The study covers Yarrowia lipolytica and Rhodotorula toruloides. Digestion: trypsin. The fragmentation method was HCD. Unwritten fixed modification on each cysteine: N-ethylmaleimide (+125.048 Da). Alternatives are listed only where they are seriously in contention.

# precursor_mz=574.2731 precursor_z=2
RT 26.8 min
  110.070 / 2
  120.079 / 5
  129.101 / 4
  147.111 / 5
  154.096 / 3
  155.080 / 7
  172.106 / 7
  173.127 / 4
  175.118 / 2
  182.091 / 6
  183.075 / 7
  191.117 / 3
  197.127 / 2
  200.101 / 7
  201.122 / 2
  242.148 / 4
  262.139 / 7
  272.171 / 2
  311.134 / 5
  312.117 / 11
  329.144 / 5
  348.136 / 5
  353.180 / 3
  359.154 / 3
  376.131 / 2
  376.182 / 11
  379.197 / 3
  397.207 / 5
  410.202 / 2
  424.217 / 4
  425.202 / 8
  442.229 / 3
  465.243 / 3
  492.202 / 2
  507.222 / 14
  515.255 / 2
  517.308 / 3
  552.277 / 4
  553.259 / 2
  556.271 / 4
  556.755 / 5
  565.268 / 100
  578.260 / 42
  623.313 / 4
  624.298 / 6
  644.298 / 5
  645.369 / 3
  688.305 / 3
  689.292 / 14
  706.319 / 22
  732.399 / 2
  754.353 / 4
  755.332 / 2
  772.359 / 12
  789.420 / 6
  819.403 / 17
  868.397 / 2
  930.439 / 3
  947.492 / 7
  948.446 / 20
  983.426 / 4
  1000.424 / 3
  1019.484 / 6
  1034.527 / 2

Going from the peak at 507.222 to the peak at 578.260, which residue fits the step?
Observed difference: 71.038. Matching residue: alanine (A). Residue mass: 71.037.

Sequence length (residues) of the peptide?
Residues: 10.

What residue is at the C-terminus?
Lysine, written K.

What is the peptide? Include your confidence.
QAELQAMNDK
How sure: 0.99

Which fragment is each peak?
129.101 (y1-18) | 147.111 (y1) | 172.106 (a2) | 182.091 (b2-18) | 183.075 (b2-17) | 200.101 (b2) | 242.148 (int. LQ) | 262.139 (y2) | 311.134 (b3-18) | 312.117 (b3-17) | 329.144 (b3) | 359.154 (y3-17) | 376.182 (y3) | 410.202 (y7^2) | 424.217 (b4-18) | 425.202 (b4-17) | 442.229 (b4) | 507.222 (y4) | 552.277 (b5-18) | 553.259 (b5-17) | 565.268 (precursor-18^2) | 578.260 (y5) | 623.313 (b6-18) | 624.298 (b6-17) | 688.305 (y6-18) | 689.292 (y6-17) | 706.319 (y6) | 754.353 (b7-18) | 755.332 (b7-17) | 772.359 (b7) | 819.403 (y7) | 868.397 (b8-18) | 930.439 (y8-18) | 948.446 (y8) | 983.426 (b9-18) | 1019.484 (y9)
Likely interfering peptide: LSGTGSQGATIR, 2+, precursor 574.31. Ions: 175.118 (y1) | 201.122 (b2) | 517.308 (y5) | 645.369 (y6) | 732.399 (y7) | 789.420 (y8) | 947.492 (y10) | 1034.527 (y11)